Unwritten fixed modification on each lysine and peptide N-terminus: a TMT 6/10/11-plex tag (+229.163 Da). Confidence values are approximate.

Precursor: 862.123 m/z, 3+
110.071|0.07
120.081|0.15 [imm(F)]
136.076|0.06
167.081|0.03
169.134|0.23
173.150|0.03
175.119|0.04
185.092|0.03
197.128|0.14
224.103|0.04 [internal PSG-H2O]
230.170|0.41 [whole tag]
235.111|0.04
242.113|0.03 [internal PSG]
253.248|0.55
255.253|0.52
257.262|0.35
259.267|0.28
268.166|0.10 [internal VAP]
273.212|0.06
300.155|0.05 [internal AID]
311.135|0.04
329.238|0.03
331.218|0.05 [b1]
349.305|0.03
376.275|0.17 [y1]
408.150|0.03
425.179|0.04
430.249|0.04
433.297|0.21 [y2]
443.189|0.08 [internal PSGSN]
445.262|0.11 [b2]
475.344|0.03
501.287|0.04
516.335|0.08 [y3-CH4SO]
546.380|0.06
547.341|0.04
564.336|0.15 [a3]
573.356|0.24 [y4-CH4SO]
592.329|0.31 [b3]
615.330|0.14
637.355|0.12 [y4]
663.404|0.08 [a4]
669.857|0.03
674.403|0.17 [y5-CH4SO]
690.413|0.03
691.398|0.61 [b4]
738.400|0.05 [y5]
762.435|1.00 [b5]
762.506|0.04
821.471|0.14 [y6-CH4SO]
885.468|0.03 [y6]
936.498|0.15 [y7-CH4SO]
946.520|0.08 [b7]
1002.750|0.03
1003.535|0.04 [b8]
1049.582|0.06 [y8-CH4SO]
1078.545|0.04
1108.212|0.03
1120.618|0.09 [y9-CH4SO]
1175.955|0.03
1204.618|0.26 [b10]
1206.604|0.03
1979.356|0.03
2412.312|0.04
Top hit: TNFVAPSGSNPVAIDFTGM(+15.99)GK (confident)
Modifications: oxidation on M19
Elemental formula: C109[13C]8H184N26[15N]2O35S
Explained intensity: 60%
Protein's organism: Pisum sativum
Observed mass: 2583.347 Da
Order not shown by the fragments: P6-S7, S9-N10, P11-D15, G18-M19

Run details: The material is from Lathyrus oleraceus subsp. oleraceus. The proteins underwent trypsin digestion. Run on Q Exactive.